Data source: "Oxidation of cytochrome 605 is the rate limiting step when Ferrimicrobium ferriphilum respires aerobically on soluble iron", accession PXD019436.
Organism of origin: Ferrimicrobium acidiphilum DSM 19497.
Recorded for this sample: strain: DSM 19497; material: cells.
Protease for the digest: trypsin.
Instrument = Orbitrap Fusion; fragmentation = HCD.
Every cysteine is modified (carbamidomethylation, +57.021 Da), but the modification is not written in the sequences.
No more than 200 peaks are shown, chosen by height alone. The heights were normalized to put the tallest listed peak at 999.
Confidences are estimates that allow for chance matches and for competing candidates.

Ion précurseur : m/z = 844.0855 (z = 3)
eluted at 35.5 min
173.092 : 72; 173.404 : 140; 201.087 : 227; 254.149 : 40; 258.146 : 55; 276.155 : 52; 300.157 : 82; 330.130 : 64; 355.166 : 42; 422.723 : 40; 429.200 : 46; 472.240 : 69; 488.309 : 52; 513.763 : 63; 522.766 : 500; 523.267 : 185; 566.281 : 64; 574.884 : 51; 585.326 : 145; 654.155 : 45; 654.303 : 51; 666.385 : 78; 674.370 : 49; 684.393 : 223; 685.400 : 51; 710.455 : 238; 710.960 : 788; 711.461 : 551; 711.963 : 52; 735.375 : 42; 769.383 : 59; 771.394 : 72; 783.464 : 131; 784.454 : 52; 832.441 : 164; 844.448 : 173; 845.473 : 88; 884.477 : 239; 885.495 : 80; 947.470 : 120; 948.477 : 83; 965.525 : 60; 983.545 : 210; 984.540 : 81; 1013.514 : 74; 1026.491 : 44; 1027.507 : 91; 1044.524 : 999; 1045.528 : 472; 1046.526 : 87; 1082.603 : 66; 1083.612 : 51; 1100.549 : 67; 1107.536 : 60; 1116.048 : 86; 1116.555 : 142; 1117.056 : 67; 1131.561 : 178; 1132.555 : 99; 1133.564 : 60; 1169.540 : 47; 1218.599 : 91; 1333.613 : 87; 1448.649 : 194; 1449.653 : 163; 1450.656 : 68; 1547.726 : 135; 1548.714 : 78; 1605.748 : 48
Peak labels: 276.155: y2 +EK; 488.309: y4 +LV; 674.370: y6 +AD; 832.441: y8 +GT; 947.470: y9 +D; 1044.524: y10 +P; 522.766: y10^2; 1131.561: y11 +S; 566.281: y11^2; 1218.599: y12 +S; 1333.613: y13 +D; 1448.649: y14 +D; 1547.726: y15 +V; 1116.048: y22^2; 201.087: b2 +EA; 300.157: b3 +V; 771.394: b8; 884.477: b9 +L; 983.545: b10 +V; 1082.603: b11 +V; 258.146: y2-18; 585.326: y5-18; 1027.507: y10-17; 513.763: y10-18^2; 1107.536: y22-17^2; 654.303: b7-18; 965.525: b10-18; 173.092: a2; 330.130: internal VDD; 429.200: internal VVDD; 472.240: internal PSSTV; 523.267: y10^2 iso1; 948.477: y9 iso1; 984.540: b10 iso1; 1045.528: y10 iso1; 1046.526: y10 iso2; 1083.612: b11 iso1; 1116.555: y22^2 iso1; 1117.056: y22^2 iso2; 1132.555: y11 iso1; 1133.564: y11 iso2; 1449.653: y14 iso1; 1450.656: y14 iso2
Possible sequences: {"EAVPSSTVLVVDDSSPDGTADLVEK": "99%"}
Formula: C107H176N26O44; Calculated mass: 2529.2334 Da; Precursor mass error: +0.5 ppm; Intensity explained: 64%; Bond coverage: 15 of 24; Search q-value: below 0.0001; Observed mass: 2529.235 Da